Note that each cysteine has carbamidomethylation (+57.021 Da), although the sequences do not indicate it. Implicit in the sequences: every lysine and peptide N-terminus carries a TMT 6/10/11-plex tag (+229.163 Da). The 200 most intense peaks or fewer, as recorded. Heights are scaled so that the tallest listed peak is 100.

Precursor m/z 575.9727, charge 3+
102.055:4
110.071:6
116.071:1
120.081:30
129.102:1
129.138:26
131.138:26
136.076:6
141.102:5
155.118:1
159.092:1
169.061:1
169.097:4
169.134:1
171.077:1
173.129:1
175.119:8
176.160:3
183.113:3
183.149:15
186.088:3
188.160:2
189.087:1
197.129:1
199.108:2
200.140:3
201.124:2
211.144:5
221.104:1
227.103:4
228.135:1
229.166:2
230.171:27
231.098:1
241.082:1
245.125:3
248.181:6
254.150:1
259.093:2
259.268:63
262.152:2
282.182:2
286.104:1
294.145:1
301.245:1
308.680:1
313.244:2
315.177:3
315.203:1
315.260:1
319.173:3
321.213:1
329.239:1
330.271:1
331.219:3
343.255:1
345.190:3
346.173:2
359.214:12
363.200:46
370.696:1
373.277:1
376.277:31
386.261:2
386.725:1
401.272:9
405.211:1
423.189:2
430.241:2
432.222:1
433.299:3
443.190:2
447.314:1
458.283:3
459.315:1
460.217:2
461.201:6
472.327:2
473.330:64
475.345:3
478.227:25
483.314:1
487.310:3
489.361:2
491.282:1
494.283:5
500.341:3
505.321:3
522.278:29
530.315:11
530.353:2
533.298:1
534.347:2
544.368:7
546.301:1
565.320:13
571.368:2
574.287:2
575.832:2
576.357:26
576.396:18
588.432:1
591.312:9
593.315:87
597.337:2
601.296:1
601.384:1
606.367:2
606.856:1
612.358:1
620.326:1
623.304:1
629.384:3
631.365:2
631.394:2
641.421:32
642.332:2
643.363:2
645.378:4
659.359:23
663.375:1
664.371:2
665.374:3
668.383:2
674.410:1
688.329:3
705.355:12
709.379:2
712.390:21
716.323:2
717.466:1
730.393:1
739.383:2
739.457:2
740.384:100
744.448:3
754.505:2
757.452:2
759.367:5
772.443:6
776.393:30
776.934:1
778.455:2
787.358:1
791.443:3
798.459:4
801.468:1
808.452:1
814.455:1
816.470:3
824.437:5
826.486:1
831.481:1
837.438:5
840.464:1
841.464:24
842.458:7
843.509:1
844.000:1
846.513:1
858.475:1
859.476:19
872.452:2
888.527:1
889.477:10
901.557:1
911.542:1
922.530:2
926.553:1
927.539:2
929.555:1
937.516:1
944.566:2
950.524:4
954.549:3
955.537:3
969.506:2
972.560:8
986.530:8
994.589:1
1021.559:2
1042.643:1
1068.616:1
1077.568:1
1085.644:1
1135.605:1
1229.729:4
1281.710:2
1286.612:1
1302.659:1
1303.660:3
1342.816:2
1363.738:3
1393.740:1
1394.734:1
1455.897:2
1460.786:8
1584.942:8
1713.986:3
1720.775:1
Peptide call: EYAFPIANIN(+0.98)TSR
Probability: 0.99
Formula: C75[13C]4H121N18[15N]O24; Theoretical neutral mass: 1724.8936 Da; Share of listed intensity explained: 50%; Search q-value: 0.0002; Order not shown by the fragments: none
Marked peaks:
mz,ion
102.055,immonium E
120.081,immonium F
129.138,reporter ion
131.138,reporter ion
136.076,immonium Y
171.077,internal-TS-H2O
175.119,y(1)
183.149,internal-PI-CO
186.088,internal-AN
189.087,internal-TS
200.140,internal-NI-CO
211.144,internal-PI
228.135,internal-NI
230.171,tag ion
245.125,y(2)-NH3
262.152,y(2)
282.182,internal-PIA
331.219,a(1)
345.190,y(3)-H2O
346.173,y(3)-NH3
359.214,b(1)
363.200,y(3)
460.217,y(4)-H2O
461.201,y(4)-NH3
478.227,y(4)
494.283,a(2)
522.278,b(2)
565.320,a(3)
574.287,y(5)-NH3
591.312,y(5)
593.315,b(3)
688.329,y(6)-NH3
705.355,y(6)
712.390,a(4)
740.384,b(4)
759.367,y(7)-NH3
776.393,y(7)
837.438,b(5)
872.452,y(8)-NH3
889.477,y(8)
922.530,a(6)
950.524,b(6)
969.506,y(9)-NH3
986.530,y(9)
1021.559,b(7)
1135.605,b(8)

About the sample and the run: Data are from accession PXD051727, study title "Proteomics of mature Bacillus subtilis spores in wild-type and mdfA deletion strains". The sample under study is from Bacillus subtilis PY79. Recorded for this sample: strain: PY79; material: mature spores; extract: high pH reversed-phase peptide fraction; fraction: 4. Cleavage enzyme: trypsin. Which instrument? Orbitrap Fusion.